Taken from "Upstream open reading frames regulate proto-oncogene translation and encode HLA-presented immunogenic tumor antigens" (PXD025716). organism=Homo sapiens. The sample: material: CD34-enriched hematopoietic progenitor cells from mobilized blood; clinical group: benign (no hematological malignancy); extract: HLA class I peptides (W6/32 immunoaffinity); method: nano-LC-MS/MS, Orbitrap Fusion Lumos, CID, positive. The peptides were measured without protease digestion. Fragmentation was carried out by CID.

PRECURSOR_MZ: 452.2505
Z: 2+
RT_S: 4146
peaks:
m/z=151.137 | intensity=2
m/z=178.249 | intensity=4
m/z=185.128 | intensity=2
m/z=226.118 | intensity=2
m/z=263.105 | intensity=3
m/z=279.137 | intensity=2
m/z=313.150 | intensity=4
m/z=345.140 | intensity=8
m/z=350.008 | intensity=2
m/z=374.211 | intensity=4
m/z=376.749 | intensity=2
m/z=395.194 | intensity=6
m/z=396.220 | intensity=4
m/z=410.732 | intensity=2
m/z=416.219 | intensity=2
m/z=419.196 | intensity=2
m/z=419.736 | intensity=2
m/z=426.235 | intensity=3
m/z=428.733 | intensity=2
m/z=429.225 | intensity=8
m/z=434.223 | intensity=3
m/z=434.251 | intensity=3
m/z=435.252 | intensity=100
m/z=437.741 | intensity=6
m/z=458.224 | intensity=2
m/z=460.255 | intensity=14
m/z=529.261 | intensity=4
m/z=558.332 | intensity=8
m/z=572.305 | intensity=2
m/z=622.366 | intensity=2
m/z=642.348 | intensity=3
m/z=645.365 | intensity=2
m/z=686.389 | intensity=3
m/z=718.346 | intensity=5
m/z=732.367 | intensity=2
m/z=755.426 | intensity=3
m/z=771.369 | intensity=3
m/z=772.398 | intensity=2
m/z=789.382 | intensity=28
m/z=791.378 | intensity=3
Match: ALFGAGPASI
Estimated confidence: high, 90%
Theoretical neutral mass: 902.4862 Da
Error: +0.3 ppm
Share of listed intensity explained: 9%
Bond coverage: 4 of 9
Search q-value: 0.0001
Taxon: Homo sapiens
Residues whose order the peaks leave open: A1-L2, G4-A5, G6-S9
Marked peaks:
185.13 b(2)
426.24 y(5)-18
460.26 b(5)
572.31 y(7)
772.40 b(9)